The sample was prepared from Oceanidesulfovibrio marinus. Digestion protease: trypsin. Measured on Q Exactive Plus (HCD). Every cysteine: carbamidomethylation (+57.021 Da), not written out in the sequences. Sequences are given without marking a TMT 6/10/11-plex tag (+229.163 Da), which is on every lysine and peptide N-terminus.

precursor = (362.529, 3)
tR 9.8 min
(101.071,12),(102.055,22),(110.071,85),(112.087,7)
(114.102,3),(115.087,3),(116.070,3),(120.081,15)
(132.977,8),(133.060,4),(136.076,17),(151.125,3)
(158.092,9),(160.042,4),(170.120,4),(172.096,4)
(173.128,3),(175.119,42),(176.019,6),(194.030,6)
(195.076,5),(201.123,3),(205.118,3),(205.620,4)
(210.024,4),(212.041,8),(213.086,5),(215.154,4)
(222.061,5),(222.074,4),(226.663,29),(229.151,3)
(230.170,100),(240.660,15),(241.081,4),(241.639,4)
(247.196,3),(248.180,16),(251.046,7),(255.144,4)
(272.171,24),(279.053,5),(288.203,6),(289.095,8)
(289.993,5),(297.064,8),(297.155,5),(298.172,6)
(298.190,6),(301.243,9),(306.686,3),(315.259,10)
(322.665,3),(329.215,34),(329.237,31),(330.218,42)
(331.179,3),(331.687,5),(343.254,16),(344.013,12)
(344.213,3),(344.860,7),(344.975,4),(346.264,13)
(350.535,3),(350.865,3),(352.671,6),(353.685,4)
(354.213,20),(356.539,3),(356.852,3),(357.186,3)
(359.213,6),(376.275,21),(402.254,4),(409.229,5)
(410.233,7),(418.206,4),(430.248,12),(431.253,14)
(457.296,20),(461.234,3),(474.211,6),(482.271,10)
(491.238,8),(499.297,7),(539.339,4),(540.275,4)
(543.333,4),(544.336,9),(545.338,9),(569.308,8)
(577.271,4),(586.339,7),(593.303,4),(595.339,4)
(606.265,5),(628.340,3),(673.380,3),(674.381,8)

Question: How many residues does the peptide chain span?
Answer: It has 7 residues.

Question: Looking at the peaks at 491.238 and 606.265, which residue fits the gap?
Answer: The observed gap, 115.027, agrees with the residue mass of aspartate (D), 115.027.

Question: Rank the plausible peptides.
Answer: LHDQGMR
Match confidence: probable

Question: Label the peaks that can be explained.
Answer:
  175.119 y1
  491.238 y4
  606.265 y5
  343.254 b1
  240.660 b2++
  595.339 b3
  298.172 b3++
  158.092 y1-NH3
  474.211 y4-NH3
  353.685 b4-NH3++
  315.259 a1
  356.852 precursor-NH3+++
  101.071 imm(Q)
  110.071 imm(H)
  112.087 imm(R-NH3)
  230.170 intact tag
  357.186 precursor-NH3+++ 13C

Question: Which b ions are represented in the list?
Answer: b1, b2 and b3.

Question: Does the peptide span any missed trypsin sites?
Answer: No site was missed.

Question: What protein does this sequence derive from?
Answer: Glycosyltransferase family 2 protein (E8L03_01825, A0ABX6NAX5), residues 204 to 210 (not unique: other genes encoding it, 1).